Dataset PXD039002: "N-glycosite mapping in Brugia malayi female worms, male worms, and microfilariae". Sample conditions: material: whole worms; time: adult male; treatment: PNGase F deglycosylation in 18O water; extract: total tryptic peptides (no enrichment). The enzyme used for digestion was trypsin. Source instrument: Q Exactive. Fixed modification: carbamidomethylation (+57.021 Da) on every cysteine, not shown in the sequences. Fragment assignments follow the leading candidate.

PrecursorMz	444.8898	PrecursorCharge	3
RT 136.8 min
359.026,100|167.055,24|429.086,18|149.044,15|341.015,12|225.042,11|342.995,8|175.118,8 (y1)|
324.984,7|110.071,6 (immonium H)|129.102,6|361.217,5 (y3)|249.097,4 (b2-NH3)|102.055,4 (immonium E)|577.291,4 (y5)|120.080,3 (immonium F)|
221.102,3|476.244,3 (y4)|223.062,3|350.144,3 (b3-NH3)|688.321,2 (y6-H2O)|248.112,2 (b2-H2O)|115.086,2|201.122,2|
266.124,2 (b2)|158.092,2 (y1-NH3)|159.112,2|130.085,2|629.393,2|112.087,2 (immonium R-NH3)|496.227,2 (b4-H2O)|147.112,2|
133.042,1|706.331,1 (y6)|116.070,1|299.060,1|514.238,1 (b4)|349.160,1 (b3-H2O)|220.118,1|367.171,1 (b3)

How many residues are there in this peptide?
Length: 11 residues.

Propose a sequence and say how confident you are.
1. QHTFIETDSVR	confident, 99%

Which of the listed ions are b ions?
b2, b3 and b4.

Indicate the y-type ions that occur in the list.
y1, y3, y4, y5 and y6.

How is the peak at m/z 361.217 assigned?
Peak at m/z 361.217, assigned y3: the last 3 residues (SVR), charge 1+.